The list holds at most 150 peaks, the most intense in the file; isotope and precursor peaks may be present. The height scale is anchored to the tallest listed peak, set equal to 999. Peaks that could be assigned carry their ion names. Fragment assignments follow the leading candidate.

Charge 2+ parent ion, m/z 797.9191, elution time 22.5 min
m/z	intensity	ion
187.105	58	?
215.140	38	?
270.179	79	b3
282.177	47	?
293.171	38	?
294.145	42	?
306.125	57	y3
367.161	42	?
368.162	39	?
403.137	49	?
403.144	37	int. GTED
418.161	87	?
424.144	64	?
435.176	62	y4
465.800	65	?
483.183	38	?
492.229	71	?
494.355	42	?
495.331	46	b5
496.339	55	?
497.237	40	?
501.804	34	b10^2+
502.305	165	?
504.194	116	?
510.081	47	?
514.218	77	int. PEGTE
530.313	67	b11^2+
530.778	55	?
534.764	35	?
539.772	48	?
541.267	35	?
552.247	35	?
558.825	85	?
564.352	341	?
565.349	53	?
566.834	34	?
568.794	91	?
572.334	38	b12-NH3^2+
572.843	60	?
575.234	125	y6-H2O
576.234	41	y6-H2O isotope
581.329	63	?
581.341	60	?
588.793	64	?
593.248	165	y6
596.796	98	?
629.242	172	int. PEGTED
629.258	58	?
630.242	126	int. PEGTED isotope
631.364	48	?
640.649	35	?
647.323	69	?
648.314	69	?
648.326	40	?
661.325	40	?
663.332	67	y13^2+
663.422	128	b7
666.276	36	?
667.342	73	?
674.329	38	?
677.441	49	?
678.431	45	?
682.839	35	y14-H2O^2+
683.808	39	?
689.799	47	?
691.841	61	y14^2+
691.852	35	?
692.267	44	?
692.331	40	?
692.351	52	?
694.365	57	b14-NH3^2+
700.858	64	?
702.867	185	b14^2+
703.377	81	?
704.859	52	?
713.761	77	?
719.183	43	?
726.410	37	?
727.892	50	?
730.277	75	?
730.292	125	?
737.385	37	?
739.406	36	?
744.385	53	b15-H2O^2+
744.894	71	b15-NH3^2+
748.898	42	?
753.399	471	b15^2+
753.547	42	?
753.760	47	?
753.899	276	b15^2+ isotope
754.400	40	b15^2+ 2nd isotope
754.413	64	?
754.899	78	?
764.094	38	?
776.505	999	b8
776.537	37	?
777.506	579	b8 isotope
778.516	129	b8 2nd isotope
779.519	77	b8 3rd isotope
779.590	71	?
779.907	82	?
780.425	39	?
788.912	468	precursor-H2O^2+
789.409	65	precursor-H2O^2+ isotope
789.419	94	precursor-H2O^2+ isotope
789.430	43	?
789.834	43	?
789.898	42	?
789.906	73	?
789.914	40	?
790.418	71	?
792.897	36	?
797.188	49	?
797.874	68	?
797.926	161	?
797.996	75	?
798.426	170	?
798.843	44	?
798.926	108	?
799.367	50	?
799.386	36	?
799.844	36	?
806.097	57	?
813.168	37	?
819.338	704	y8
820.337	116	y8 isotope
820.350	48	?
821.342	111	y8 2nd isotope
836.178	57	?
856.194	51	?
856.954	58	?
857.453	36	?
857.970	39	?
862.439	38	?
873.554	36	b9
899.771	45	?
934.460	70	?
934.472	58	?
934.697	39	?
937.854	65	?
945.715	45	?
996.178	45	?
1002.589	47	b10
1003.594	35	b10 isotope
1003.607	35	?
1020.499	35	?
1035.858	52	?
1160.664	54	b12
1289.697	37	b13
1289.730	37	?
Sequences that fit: {"VLGPKPALPEGTEDTA": "99%"}
Mods: none
Calculated mass: 1593.8250 Da
Error: -0.8 ppm
Bonds covered: 12 of 15
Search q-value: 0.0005
From protein: Gelsolin (Gsn, P13020)
Taxon: Mus musculus
Order not fixed by the main ion series: V1-L2, P4-K5, P6-A7

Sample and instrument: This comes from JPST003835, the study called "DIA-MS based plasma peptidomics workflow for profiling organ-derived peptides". This one is from Mus musculus. Conditions of this sample: material: plasma; extract: endogenous peptide extract. No protease digestion was performed before the peptides were measured. The instrument in this experiment was timsTOF HT.